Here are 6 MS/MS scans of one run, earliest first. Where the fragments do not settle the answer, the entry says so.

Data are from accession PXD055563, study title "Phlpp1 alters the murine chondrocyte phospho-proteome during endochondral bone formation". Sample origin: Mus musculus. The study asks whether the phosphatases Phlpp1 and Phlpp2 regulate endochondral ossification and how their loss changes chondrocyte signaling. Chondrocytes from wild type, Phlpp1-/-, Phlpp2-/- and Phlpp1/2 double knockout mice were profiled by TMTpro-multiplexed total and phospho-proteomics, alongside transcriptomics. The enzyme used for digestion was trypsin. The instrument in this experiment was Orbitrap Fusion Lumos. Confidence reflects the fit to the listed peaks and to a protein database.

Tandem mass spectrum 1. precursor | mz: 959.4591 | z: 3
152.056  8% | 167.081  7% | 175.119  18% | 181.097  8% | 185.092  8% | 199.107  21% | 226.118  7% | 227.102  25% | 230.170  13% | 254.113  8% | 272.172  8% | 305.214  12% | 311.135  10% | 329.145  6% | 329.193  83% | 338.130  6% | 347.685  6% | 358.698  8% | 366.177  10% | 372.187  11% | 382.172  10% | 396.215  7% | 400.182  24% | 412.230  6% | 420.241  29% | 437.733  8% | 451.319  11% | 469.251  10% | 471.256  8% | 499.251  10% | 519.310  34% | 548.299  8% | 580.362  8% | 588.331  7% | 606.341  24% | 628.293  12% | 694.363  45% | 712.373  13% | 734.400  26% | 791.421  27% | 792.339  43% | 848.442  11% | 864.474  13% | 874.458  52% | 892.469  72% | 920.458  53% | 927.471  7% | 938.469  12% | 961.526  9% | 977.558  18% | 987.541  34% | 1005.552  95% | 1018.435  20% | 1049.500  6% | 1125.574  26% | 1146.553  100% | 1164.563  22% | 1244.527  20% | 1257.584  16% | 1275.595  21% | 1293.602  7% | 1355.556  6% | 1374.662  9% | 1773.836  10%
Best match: [TMTpro]-DVSQGTLPSSGAVEPEPEPQGT[Phospho]PGR
ID confidence: 0.99
Alternatives: none close
Monoisotopic mass: 2875.3562 Da; Species: Mus musculus; Observed mass: 2875.355 Da
Labelled peaks:
152.056  8% "?" | 167.081  7% "int PS-H2O" | 175.119  18% "y1" | 181.097  8% "?" | 185.092  8% "int PS" | 199.107  21% "int EP-CO" | 226.118  7% "int PQ" | 227.102  25% "int EP" | 230.170  13% "?" | 254.113  8% "?" | 272.172  8% "?" | 305.214  12% "intact tag" | 311.135  10% "?" | 329.145  6% "int PSSG" | 329.193  83% "y3" | 338.130  6% "?" | 347.685  6% "y7-H3PO4^2" | 358.698  8% "?" | 366.177  10% "?" | 372.187  11% "int VSQG" | 382.172  10% "?" | 396.215  7% "?" | 400.182  24% "int PSSGA" | 412.230  6% "y4-H3PO4" | 420.241  29% "b1" | 437.733  8% "?" | 451.319  11% "?" | 469.251  10% "y5-H3PO4" | 471.256  8% "?" | 499.251  10% "int PSSGAV" | 519.310  34% "b2" | 548.299  8% "?" | 580.362  8% "?" | 588.331  7% "b3-H2O" | 606.341  24% "b3" | 628.293  12% "?" | 694.363  45% "y7-H3PO4" | 712.373  13% "?" | 734.400  26% "b4" | 791.421  27% "b5" | 792.339  43% "y7" | 848.442  11% "?" | 864.474  13% "a6" | 874.458  52% "b6-H2O" | 892.469  72% "b6" | 920.458  53% "y9-H3PO4" | 927.471  7% "?" | 938.469  12% "?" | 961.526  9% "?" | 977.558  18% "a7" | 987.541  34% "b7-H2O" | 1005.552  95% "b7" | 1018.435  20% "y9" | 1049.500  6% "y10-H3PO4" | 1125.574  26% "?" | 1146.553  100% "y11-H3PO4" | 1164.563  22% "?" | 1244.527  20% "y11" | 1257.584  16% "?" | 1275.595  21% "y12-H3PO4" | 1293.602  7% "?" | 1355.556  6% "y12-H2O" | 1374.662  9% "y13-H3PO4" | 1773.836  10% "y18-H3PO4"

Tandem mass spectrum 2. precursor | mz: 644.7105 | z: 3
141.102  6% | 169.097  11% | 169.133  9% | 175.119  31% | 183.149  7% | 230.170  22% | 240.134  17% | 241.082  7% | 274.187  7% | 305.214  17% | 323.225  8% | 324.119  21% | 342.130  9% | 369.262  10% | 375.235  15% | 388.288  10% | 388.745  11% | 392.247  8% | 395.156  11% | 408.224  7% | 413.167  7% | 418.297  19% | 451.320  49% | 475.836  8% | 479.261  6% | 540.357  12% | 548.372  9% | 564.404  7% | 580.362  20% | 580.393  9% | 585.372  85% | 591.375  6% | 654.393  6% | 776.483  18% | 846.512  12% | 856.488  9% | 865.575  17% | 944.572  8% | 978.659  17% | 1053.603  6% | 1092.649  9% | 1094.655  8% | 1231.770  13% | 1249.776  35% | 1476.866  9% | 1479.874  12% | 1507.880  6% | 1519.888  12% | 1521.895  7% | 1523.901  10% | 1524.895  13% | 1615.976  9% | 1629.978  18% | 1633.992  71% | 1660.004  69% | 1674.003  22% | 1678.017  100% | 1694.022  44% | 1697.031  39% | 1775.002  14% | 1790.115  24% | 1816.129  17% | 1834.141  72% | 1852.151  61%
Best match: [TMTpro]-K[TMTpro]QITTS[Phospho]PITVR
ID confidence: 0.95
Alternatives: none close
Monoisotopic mass: 1931.1102 Da; Species: Mus musculus; Observed mass: 1931.110 Da
Labelled peaks:
141.102  6% "?" | 169.097  11% "?" | 169.133  9% "?" | 175.119  31% "y1" | 183.149  7% "?" | 230.170  22% "?" | 240.134  17% "?" | 241.082  7% "?" | 274.187  7% "y2" | 305.214  17% "intact tag" | 323.225  8% "?" | 324.119  21% "?" | 342.130  9% "?" | 369.262  10% "b1^2" | 375.235  15% "y3" | 388.288  10% "?" | 388.745  11% "?" | 392.247  8% "?" | 395.156  11% "?" | 408.224  7% "?" | 413.167  7% "?" | 418.297  19% "?" | 451.320  49% "?" | 475.836  8% "?" | 479.261  6% "?" | 540.357  12% "b4^2" | 548.372  9% "?" | 564.404  7% "?" | 580.362  20% "?" | 580.393  9% "?" | 585.372  85% "y5" | 591.375  6% "?" | 654.393  6% "y6-H3PO4" | 776.483  18% "?" | 846.512  12% "?" | 856.488  9% "y8-H3PO4" | 865.575  17% "b2" | 944.572  8% "?" | 978.659  17% "b3" | 1053.603  6% "?" | 1092.649  9% "?" | 1094.655  8% "?" | 1231.770  13% "?" | 1249.776  35% "b6-H3PO4" | 1476.866  9% "?" | 1479.874  12% "?" | 1507.880  6% "?" | 1519.888  12% "?" | 1521.895  7% "?" | 1523.901  10% "?" | 1524.895  13% "?" | 1615.976  9% "?" | 1629.978  18% "?" | 1633.992  71% "?" | 1660.004  69% "?" | 1674.003  22% "?" | 1678.017  100% "?" | 1694.022  44% "?" | 1697.031  39% "?" | 1775.002  14% "?" | 1790.115  24% "?" | 1816.129  17% "?" | 1834.141  72% "?" | 1852.151  61% "?"

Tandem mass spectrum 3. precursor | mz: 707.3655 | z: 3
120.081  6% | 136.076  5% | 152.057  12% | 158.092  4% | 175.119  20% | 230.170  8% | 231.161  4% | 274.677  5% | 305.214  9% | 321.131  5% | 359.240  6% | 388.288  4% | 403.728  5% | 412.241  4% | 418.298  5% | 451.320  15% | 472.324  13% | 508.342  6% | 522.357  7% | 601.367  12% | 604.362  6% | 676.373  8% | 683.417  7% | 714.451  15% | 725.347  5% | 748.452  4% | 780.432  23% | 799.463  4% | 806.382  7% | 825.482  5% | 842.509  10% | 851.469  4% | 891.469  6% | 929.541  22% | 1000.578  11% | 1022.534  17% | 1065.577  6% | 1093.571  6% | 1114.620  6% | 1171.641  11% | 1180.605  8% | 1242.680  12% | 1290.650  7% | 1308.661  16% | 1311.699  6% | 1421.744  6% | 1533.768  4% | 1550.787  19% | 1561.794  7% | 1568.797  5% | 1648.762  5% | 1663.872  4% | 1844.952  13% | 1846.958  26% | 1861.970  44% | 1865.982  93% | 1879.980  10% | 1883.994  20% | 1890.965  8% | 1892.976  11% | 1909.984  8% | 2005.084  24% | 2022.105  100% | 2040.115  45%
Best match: [TMTpro]-RSYS[Phospho]AGNASQLELLAR
ID confidence: 0.98
Alternatives: none close
Monoisotopic mass: 2119.0748 Da; Species: Mus musculus; Observed mass: 2119.075 Da
Labelled peaks:
120.081  6% "?" | 136.076  5% "Imm-Y" | 152.057  12% "?" | 158.092  4% "y1-NH3" | 175.119  20% "y1" | 230.170  8% "?" | 231.161  4% "b1^2" | 274.677  5% "b2^2" | 305.214  9% "intact tag" | 321.131  5% "?" | 359.240  6% "y3" | 388.288  4% "?" | 403.728  5% "?" | 412.241  4% "?" | 418.298  5% "?" | 451.320  15% "?" | 472.324  13% "y4" | 508.342  6% "?" | 522.357  7% "?" | 601.367  12% "y5" | 604.362  6% "?" | 676.373  8% "?" | 683.417  7% "a3" | 714.451  15% "y6" | 725.347  5% "?" | 748.452  4% "?" | 780.432  23% "b4-H3PO4" | 799.463  4% "?" | 806.382  7% "?" | 825.482  5% "y7-NH3" | 842.509  10% "y7" | 851.469  4% "b5-H3PO4" | 891.469  6% "?" | 929.541  22% "y8" | 1000.578  11% "y9" | 1022.534  17% "b7-H3PO4" | 1065.577  6% "?" | 1093.571  6% "b8-H3PO4" | 1114.620  6% "y10" | 1171.641  11% "y11" | 1180.605  8% "b9-H3PO4" | 1242.680  12% "y12" | 1290.650  7% "?" | 1308.661  16% "b10-H3PO4" | 1311.699  6% "y13-H3PO4" | 1421.744  6% "b11-H3PO4" | 1533.768  4% "?" | 1550.787  19% "b12-H3PO4" | 1561.794  7% "y15-H3PO4" | 1568.797  5% "?" | 1648.762  5% "b12" | 1663.872  4% "b13-H3PO4" | 1844.952  13% "?" | 1846.958  26% "?" | 1861.970  44% "?" | 1865.982  93% "?" | 1879.980  10% "?" | 1883.994  20% "?" | 1890.965  8% "?" | 1892.976  11% "?" | 1909.984  8% "?" | 2005.084  24% "?" | 2022.105  100% "?" | 2040.115  45% "?"

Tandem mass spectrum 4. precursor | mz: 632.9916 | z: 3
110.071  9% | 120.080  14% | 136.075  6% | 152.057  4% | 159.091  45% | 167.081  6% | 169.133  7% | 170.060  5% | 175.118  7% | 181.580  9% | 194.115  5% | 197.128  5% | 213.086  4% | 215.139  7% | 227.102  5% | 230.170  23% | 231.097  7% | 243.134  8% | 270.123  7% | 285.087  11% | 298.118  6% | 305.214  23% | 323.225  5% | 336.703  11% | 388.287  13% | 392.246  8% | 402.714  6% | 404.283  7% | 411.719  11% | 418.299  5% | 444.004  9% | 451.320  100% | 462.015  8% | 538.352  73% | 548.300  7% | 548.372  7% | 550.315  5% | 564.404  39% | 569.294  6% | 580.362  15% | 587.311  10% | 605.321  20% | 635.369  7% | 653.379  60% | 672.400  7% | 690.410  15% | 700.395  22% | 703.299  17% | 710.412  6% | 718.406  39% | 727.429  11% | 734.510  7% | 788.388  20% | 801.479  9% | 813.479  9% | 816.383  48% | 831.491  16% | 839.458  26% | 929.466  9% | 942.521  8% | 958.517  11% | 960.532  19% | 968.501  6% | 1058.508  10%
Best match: [TMTpro]-SS[Phospho]SGLLEWDSK[TMTpro]
ID confidence: 0.60
Alternatives: [TMTpro]-SSS[Phospho]GLLEWDSK[TMTpro], 0.40
Species: Mus musculus; Observed mass: 1895.953 Da
Labelled peaks (best match):
110.071  9% "?" | 120.080  14% "?" | 136.075  6% "?" | 152.057  4% "?" | 159.091  45% "Imm-W" | 167.081  6% "?" | 169.133  7% "?" | 170.060  5% "?" | 175.118  7% "?" | 181.580  9% "?" | 194.115  5% "?" | 197.128  5% "?" | 213.086  4% "?" | 215.139  7% "int LE-CO" | 227.102  5% "?" | 230.170  23% "?" | 231.097  7% "?" | 243.134  8% "int LE" | 270.123  7% "?" | 285.087  11% "?" | 298.118  6% "?" | 305.214  23% "intact tag" | 323.225  5% "?" | 336.703  11% "?" | 388.287  13% "?" | 392.246  8% "b1" | 402.714  6% "?" | 404.283  7% "?" | 411.719  11% "y4-NH3^2" | 418.299  5% "?" | 444.004  9% "?" | 451.320  100% "y1" | 462.015  8% "?" | 538.352  73% "y2" | 548.300  7% "b3-H3PO4" | 548.372  7% "?" | 550.315  5% "?" | 564.404  39% "?" | 569.294  6% "?" | 580.362  15% "?" | 587.311  10% "?" | 605.321  20% "b4-H3PO4" | 635.369  7% "y3-H2O" | 653.379  60% "y3" | 672.400  7% "?" | 690.410  15% "?" | 700.395  22% "?" | 703.299  17% "b4" | 710.412  6% "?" | 718.406  39% "b5-H3PO4" | 727.429  11% "?" | 734.510  7% "?" | 788.388  20% "a5" | 801.479  9% "?" | 813.479  9% "?" | 816.383  48% "b5" | 831.491  16% "b6-H3PO4" | 839.458  26% "y4" | 929.466  9% "b6" | 942.521  8% "?" | 958.517  11% "?" | 960.532  19% "b7-H3PO4" | 968.501  6% "y5" | 1058.508  10% "b7"

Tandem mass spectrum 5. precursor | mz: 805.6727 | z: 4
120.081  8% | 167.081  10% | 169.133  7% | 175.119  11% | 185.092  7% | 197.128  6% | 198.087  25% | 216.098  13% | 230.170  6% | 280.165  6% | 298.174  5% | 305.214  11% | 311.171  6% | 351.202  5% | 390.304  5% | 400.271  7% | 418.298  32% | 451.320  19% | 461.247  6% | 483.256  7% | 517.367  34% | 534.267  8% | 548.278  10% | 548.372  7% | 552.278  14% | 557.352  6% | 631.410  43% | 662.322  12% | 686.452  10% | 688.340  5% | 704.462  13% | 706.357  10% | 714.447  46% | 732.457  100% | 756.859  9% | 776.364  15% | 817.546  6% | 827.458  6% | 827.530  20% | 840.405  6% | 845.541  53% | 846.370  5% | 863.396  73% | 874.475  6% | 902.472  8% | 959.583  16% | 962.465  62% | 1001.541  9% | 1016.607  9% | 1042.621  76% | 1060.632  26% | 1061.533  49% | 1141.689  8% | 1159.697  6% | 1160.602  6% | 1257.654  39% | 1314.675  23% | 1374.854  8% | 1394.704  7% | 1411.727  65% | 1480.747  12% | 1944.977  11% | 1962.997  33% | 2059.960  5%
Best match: [TMTpro]-LVNTLNTVPSLGQS[Phospho]PGPVVVSNNSSAQR
ID confidence: 0.85
Alternatives: [TMTpro]-LVNTLNTVPS[Phospho]LGQSPGPVVVSNNSSAQR, 0.15
Monoisotopic mass: 3218.6621 Da; Species: Mus musculus; Observed mass: 3218.662 Da
Labelled peaks (best match):
120.081  8% "?" | 167.081  10% "int PS-H2O" | 169.133  7% "int VP-CO" | 175.119  11% "y1" | 185.092  7% "int PS" | 197.128  6% "int VP" | 198.087  25% "int NT-H2O" | 216.098  13% "int NT" | 230.170  6% "?" | 280.165  6% "int TVP-H2O" | 298.174  5% "int TVP" | 305.214  11% "intact tag" | 311.171  6% "?" | 351.202  5% "int PGPV" | 390.304  5% "a1" | 400.271  7% "?" | 418.298  32% "b1" | 451.320  19% "?" | 461.247  6% "y4" | 483.256  7% "int PSLGQ" | 517.367  34% "b2" | 534.267  8% "?" | 548.278  10% "y5" | 548.372  7% "?" | 552.278  14% "?" | 557.352  6% "?" | 631.410  43% "b3" | 662.322  12% "y6" | 686.452  10% "?" | 688.340  5% "?" | 704.462  13% "a4" | 706.357  10% "?" | 714.447  46% "b4-H2O" | 732.457  100% "b4" | 756.859  9% "?" | 776.364  15% "y7" | 817.546  6% "a5" | 827.458  6% "?" | 827.530  20% "b5-H2O" | 840.405  6% "?" | 845.541  53% "b5" | 846.370  5% "y8-NH3" | 863.396  73% "y8" | 874.475  6% "?" | 902.472  8% "?" | 959.583  16% "b6" | 962.465  62% "y9" | 1001.541  9% "?" | 1016.607  9% "?" | 1042.621  76% "b7-H2O" | 1060.632  26% "b7" | 1061.533  49% "y10" | 1141.689  8% "b8-H2O" | 1159.697  6% "b8" | 1160.602  6% "y11" | 1257.654  39% "y12" | 1314.675  23% "y13" | 1374.854  8% "?" | 1394.704  7% "y14-NH3" | 1411.727  65% "y14" | 1480.747  12% "y15-H3PO4" | 1944.977  11% "?" | 1962.997  33% "?" | 2059.960  5% "?"

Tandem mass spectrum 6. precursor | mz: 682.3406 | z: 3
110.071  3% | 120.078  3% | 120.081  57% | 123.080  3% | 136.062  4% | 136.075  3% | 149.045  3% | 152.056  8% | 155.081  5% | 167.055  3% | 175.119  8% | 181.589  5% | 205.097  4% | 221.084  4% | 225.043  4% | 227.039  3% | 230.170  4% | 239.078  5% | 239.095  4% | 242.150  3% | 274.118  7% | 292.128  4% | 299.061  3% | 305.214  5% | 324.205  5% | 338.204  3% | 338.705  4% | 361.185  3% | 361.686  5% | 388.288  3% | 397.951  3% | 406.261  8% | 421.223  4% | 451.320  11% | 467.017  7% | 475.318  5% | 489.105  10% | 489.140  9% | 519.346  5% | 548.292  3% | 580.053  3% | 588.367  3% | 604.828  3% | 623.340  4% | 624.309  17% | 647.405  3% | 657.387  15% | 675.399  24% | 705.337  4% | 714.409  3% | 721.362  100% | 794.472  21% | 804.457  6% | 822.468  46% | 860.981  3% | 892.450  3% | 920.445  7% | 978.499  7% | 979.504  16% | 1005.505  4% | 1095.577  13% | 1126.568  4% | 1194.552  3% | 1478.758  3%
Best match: [TMTpro]-TLS[Phospho]SFFGSLPGFSSAR
ID confidence: 0.60
Alternatives: [TMTpro]-TLSS[Phospho]FFGSLPGFSSAR, 0.40
Species: Mus musculus; Observed mass: 2044.000 Da
Labelled peaks (best match):
110.071  3% "?" | 120.078  3% "?" | 120.081  57% "Imm-F" | 123.080  3% "?" | 136.062  4% "?" | 136.075  3% "?" | 149.045  3% "?" | 152.056  8% "?" | 155.081  5% "int PG" | 167.055  3% "?" | 175.119  8% "y1" | 181.589  5% "?" | 205.097  4% "int FG" | 221.084  4% "?" | 225.043  4% "?" | 227.039  3% "?" | 230.170  4% "?" | 239.078  5% "?" | 239.095  4% "?" | 242.150  3% "?" | 274.118  7% "int FGS-H2O" | 292.128  4% "int FGS" | 299.061  3% "?" | 305.214  5% "intact tag" | 324.205  5% "?" | 338.204  3% "?" | 338.705  4% "?" | 361.185  3% "y7^2" | 361.686  5% "?" | 388.288  3% "?" | 397.951  3% "?" | 406.261  8% "b1" | 421.223  4% "?" | 451.320  11% "?" | 467.017  7% "?" | 475.318  5% "?" | 489.105  10% "?" | 489.140  9% "?" | 519.346  5% "b2" | 548.292  3% "?" | 580.053  3% "?" | 588.367  3% "b3-H3PO4" | 604.828  3% "?" | 623.340  4% "?" | 624.309  17% "y6" | 647.405  3% "?" | 657.387  15% "?" | 675.399  24% "b4-H3PO4" | 705.337  4% "?" | 714.409  3% "?" | 721.362  100% "y7" | 794.472  21% "?" | 804.457  6% "?" | 822.468  46% "b5-H3PO4" | 860.981  3% "?" | 892.450  3% "a5" | 920.445  7% "b5" | 978.499  7% "y10" | 979.504  16% "?" | 1005.505  4% "?" | 1095.577  13% "?" | 1126.568  4% "?" | 1194.552  3% "?" | 1478.758  3% "?"